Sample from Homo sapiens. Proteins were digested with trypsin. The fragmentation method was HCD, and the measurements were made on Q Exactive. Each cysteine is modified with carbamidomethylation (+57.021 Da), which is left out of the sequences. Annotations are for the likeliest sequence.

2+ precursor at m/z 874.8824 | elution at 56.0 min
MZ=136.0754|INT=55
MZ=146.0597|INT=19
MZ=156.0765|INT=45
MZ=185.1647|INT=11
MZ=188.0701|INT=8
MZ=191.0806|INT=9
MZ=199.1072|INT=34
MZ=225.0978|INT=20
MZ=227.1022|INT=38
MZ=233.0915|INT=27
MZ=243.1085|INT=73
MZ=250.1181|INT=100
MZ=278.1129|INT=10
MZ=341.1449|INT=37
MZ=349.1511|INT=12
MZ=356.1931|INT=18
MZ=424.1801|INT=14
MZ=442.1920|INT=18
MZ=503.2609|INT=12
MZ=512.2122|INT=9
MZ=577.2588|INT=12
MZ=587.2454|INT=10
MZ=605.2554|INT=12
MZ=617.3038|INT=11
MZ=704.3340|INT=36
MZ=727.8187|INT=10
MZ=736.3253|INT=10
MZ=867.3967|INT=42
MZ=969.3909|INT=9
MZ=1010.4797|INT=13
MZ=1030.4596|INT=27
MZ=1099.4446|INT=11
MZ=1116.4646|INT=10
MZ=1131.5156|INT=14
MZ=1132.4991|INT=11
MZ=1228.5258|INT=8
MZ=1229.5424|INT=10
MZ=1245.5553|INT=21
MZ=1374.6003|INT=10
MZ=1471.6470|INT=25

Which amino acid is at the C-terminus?
H = histidine.

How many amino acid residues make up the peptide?
Peptide length = 14 residues.

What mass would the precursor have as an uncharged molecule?
M = (m/z − 1.00728) × 2 = 1747.750 Da.

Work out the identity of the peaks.
156.0765	y1 +H
243.1085	y2 +S
356.1931	y3 +I
503.2609	y4 +F
617.3038	y5 +N
704.3340	y6 +S
867.3967	y7 +Y
1030.4596	y8 +Y
1131.5156	y9 +T
1245.5553	y10 +N
1374.6003	y11 +E
1471.6470	y12 +P
736.3253	y12^2
278.1129	b2 +NY
225.0978	y2-H2O
1228.5258	y10-NH3
727.8187	y12-NH3^2
250.1181	a2
199.1072	PE-CO internal
227.1022	PE internal
341.1449	PEN internal
349.1511	SNF internal
442.1920	PENT internal
512.2122	YSNF internal
605.2554	PENTY internal
136.0754	imm. Y

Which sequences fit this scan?
NYPENTYYSNFISH (0.99)